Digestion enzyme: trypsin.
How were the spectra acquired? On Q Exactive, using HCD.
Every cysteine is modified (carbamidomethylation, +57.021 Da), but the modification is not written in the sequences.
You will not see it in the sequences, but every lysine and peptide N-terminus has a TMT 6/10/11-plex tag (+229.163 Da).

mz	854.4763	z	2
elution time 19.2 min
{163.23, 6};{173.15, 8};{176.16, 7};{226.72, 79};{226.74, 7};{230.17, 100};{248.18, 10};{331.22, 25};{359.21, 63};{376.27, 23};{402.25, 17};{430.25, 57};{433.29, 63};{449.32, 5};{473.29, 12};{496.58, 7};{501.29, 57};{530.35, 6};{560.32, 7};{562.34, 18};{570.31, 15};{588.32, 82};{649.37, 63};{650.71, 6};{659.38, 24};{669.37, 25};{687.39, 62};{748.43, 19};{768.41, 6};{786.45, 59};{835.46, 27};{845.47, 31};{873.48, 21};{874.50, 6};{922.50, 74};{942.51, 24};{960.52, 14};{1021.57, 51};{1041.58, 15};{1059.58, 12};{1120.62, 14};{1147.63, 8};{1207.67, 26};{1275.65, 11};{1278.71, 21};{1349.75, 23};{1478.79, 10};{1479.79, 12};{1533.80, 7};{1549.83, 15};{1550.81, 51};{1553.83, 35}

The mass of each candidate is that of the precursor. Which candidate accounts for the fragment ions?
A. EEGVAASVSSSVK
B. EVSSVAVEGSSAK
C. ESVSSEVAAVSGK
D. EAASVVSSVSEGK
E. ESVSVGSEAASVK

The peptide is EAASVVSSVSEGK (D).

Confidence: firm, 99%
Ions assigned: 376.27 -> y1, 433.29 -> y2, 562.34 -> y3, 649.37 -> y4, 748.43 -> y5, 835.46 -> y6, 922.50 -> y7, 1021.57 -> y8, 1207.67 -> y10, 1278.71 -> y11, 1349.75 -> y12, 359.21 -> b1, 430.25 -> b2, 501.29 -> b3, 588.32 -> b4, 687.39 -> b5, 786.45 -> b6, 873.48 -> b7, 960.52 -> b8, 1059.58 -> b9, 1275.65 -> b11, 570.31 -> b4-H2O, 669.37 -> b5-H2O, 942.51 -> b8-H2O, 1041.58 -> b9-H2O, 331.22 -> a1, 402.25 -> a2, 473.29 -> a3, 560.32 -> a4, 659.38 -> a5, 845.47 -> precursor-H2O++, 230.17 -> whole tag, 874.50 -> b7 13C